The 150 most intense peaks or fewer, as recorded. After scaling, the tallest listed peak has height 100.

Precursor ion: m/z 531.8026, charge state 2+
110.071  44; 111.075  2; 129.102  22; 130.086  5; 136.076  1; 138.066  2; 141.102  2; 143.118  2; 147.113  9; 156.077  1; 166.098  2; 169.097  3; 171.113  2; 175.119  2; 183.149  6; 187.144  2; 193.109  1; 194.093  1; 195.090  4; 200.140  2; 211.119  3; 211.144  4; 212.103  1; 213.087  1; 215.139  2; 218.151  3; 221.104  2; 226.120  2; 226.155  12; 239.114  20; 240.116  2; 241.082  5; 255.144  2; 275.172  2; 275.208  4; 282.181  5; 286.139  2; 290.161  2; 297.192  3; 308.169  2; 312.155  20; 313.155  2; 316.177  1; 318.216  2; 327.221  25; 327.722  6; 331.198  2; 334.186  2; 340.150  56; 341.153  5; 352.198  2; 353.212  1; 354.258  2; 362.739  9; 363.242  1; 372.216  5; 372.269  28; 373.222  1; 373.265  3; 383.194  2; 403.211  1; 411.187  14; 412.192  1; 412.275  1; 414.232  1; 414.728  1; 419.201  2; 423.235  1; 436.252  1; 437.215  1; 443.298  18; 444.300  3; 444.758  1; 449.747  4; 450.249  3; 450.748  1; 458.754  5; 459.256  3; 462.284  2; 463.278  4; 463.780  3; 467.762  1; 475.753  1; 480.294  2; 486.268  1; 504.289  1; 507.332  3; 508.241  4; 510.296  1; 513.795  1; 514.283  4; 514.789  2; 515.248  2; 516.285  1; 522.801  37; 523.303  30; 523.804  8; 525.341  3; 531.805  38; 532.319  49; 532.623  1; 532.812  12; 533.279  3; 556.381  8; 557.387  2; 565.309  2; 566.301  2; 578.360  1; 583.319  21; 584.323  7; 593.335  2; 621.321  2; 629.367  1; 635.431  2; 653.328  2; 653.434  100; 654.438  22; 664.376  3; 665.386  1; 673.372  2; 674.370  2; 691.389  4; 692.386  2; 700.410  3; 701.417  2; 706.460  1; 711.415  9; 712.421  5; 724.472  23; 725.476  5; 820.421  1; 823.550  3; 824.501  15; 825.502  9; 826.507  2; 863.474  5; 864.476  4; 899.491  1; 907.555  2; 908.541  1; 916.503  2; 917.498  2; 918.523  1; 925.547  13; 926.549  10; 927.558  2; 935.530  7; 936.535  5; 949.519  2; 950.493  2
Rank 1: HTIKPNPGAK, fairly high
Chemical formula: C47H79N15O13
Calculated mass: 1061.5982 Da
Matched intensity: 38%
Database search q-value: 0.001
Measured neutral mass: 1061.591 Da
Termini: one end was not made by the enzyme
Assignments: imm H 110.071, imm H 13C 111.075, y1-18 129.102, y1-17 130.086, y1 147.113, y2-18 200.140, a2 211.119, y2 218.151, b2-18 221.104, int PGA 226.120, b2 239.114, b2 13C 240.116, y3 275.172, b3-18 334.186, b3 352.198, b8-18^2 414.232, b8^2 423.235, int PNPGA 437.215, b9-18^2 449.747, b9-18^2 13C 450.249, b9-18^2 13C2 450.748, b9^2 458.754, b9^2 13C 459.256, b4-18 462.284, y9^2 463.278, y9^2 13C 463.780, b4 480.294, y5 486.268, p-18^2 522.801, p-18^2 13C 523.303, p-18^2 13C2 523.804, p^2 531.805, y6 583.319, y6 13C 584.323, b6-18 673.372, b6-18 13C 674.370, b6 691.389, b6 13C 692.386, y7 711.415, y7 13C 712.421, y8 824.501, y8 13C 825.502, y8 13C2 826.507, b9 916.503, b9 13C 917.498, y9 925.547, y9 13C 926.549, y9 13C2 927.558

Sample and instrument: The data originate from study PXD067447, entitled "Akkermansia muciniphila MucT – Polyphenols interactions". Organism of origin: Akkermansia muciniphila ATCC BAA-835. The sample was digested using trypsin. Note that the data were acquired on Orbitrap Exploris 480 with HCD fragmentation.